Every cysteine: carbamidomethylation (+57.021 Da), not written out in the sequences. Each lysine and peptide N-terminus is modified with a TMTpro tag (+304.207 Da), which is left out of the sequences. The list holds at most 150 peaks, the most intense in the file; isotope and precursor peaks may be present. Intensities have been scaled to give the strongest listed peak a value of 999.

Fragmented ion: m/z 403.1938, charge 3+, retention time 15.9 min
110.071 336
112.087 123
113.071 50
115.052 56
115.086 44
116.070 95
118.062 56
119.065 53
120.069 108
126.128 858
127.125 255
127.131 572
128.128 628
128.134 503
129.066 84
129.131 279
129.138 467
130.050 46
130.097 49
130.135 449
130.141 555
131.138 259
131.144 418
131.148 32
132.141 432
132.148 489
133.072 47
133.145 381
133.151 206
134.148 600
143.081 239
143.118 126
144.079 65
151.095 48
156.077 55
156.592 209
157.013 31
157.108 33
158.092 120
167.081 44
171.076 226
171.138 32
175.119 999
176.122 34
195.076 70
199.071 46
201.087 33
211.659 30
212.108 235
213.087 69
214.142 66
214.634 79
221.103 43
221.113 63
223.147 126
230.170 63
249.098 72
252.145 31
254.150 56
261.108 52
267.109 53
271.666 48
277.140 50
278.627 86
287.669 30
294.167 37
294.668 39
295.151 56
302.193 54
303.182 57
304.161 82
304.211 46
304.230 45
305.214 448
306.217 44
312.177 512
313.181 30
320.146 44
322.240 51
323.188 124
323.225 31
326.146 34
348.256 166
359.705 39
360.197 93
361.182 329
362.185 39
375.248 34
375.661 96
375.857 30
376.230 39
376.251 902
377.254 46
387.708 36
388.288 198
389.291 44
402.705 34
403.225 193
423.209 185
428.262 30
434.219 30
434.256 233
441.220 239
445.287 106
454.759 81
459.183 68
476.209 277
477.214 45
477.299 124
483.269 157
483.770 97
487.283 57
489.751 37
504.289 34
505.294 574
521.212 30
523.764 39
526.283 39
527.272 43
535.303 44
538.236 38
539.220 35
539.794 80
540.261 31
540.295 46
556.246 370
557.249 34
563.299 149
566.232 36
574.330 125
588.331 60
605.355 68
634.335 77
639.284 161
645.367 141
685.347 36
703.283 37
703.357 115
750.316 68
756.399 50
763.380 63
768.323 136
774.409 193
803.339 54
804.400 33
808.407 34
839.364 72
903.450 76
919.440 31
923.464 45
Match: AEM[Oxidation]DEHR
Confidence: confident
Elemental formula: C42[13C]7H79N13[15N]2O18S
Precursor error: -2.3 ppm
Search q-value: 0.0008
Order taken from the database: none
Explained peaks:
mz,ion
110.07,imm H
112.09,imm R-NH3
126.13,reporter ion
127.13,reporter ion
127.13,reporter ion
128.13,reporter ion
128.13,reporter ion
129.13,reporter ion
129.14,reporter ion
130.14,reporter ion
130.14,reporter ion
131.14,reporter ion
131.14,reporter ion
131.15,reporter ion
132.14,reporter ion
132.15,reporter ion
133.15,reporter ion
133.15,reporter ion
134.15,reporter ion
156.59,y2^2
157.11,y1-H2O
158.09,y1-NH3
175.12,y1
176.12,y1 iso1
212.11,y3-H2O^2
221.11,y3^2
249.10,internal-EH-H2O
267.11,internal-EH
278.63,y4^2
294.17,y2-H2O
295.15,y2-NH3
305.21,cleaved tag
306.22,cleaved tag iso1
312.18,y2
313.18,y2 iso1
348.26,a1
376.25,b1
377.25,b1 iso1
423.21,y3-H2O
441.22,y3
477.30,a2
487.28,b2-H2O
505.29,b2
538.24,y4-H2O
539.22,y4-NH3
556.25,y4
557.25,y4 iso1
588.33,b3-CH4SO
639.28,y5-CH4SO
703.28,y5
703.36,b4-CH4SO
768.32,y6-CH4SO

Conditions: The sample under study is from Homo sapiens. Digestion enzyme: trypsin. The instrument in this experiment was Orbitrap Exploris 480; ions were fragmented by HCD.